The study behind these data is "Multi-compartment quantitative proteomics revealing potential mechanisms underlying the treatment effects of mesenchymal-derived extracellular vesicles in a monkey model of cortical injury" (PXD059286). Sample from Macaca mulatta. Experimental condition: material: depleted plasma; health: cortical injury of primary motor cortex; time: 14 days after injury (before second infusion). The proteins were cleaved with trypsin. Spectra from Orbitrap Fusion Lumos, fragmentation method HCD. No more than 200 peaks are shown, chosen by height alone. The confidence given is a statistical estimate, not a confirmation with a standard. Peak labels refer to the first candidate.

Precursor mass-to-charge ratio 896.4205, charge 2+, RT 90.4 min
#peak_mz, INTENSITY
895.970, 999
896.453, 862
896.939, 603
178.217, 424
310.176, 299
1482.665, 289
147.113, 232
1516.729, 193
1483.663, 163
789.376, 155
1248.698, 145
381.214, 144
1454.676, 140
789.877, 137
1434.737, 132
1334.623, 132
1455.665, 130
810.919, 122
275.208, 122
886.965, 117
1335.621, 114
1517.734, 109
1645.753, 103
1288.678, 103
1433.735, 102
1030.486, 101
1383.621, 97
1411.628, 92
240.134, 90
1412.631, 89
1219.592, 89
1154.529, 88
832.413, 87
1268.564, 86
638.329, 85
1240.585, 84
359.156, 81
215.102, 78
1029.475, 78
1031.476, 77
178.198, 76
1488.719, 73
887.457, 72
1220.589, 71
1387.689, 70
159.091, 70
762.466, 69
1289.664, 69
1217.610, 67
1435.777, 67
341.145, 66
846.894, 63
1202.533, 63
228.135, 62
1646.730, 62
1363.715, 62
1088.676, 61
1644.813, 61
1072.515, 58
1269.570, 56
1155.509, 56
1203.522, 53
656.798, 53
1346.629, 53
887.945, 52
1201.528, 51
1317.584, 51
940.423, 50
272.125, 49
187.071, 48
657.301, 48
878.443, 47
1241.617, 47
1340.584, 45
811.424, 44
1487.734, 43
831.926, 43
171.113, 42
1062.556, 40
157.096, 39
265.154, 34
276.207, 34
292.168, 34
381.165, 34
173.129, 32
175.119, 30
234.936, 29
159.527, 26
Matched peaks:
- y1, 147.113
- y2, 310.176
- y3, 381.214
- y5, 638.329
- y8, 1072.515
- y9, 1219.592
- y10, 1334.623
- y13 2+, 789.376
- y14 2+, 846.894
- b2, 215.102
- b3, 272.125
- b4, 359.156
- b11, 1340.584
- b12, 1411.628
- b13, 1482.665
- y2-H2O, 292.168
- y10-NH3, 1317.584
- b4-H2O, 341.145
- a13, 1454.676
- imm W, 159.091
- y13 2+ iso1, 789.877
- y9 iso1, 1220.589
- y10 iso1, 1335.621
- b12 iso1, 1412.631
- b13 iso1, 1483.663
Top candidate: VDGSVDFYRDWAAYK, probability 0.99
PTMs: none
Molecular formula: C83H114N20O25
Calculated mass: 1790.8264 Da
Precursor error: +0.0 ppm
Bonds covered: 12 of 14
Order not shown by the fragments: Y8-D10